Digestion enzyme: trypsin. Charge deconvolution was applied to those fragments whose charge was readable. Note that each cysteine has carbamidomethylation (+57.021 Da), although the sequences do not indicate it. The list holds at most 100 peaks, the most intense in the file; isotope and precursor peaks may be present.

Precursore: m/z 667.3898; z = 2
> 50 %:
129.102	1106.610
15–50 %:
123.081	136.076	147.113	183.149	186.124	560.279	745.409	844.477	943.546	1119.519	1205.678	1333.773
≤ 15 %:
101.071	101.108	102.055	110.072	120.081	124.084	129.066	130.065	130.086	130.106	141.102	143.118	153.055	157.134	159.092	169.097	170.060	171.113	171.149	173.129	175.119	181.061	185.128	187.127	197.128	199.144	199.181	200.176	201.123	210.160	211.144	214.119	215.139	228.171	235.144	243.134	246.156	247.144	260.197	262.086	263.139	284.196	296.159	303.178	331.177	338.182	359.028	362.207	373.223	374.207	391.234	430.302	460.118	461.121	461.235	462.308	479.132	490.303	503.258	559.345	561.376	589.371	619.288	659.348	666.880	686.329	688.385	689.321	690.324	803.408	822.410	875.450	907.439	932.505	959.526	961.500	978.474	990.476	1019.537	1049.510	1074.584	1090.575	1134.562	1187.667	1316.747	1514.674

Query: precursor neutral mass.
M = (m/z − 1.00728) × 2 = 1332.765 Da.

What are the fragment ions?
147.113 y1, 260.197 y2, 430.302 y4, 559.345 y5, 688.385 y6, 745.409 y7, 844.477 y8, 943.546 y9, 1106.610 y10, 1205.678 y11, 228.171 b2, 391.234 b3, 490.303 b4, 589.371 b5, 961.500 b9, 1074.584 b10, 1187.667 b11, 129.102 y1-H2O, 130.086 y1-NH3, 210.160 b2-H2O, 211.144 b2-NH3, 373.223 b3-H2O, 374.207 b3-NH3, 101.108 a1, 200.176 a2, 462.308 a4, 561.376 a5, 1333.773 precursor, 284.196 internal GIL, 362.207 internal VYV, 102.055 imm E, 136.076 imm Y, 130.106 y1-H2O M+1

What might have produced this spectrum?
KVYVVGEEGILK
Confidence: very strong, 99%
Could also be: n/a

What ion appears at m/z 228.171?
The ion b2 gives the peak at m/z 228.171; it corresponds to the first 2 residues (KV), charge 1+.

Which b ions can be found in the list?
b2, b3, b4, b5, b9, b10 and b11.

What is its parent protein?
phosphoglycolate phosphatase (LOC104216150, A0A1U7VRD9, Nicotiana sylvestris), residues 165 to 176; number of other genes with the same peptide: 2.

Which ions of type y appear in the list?
y1, y2, y4, y5, y6, y7, y8, y9, y10 and y11.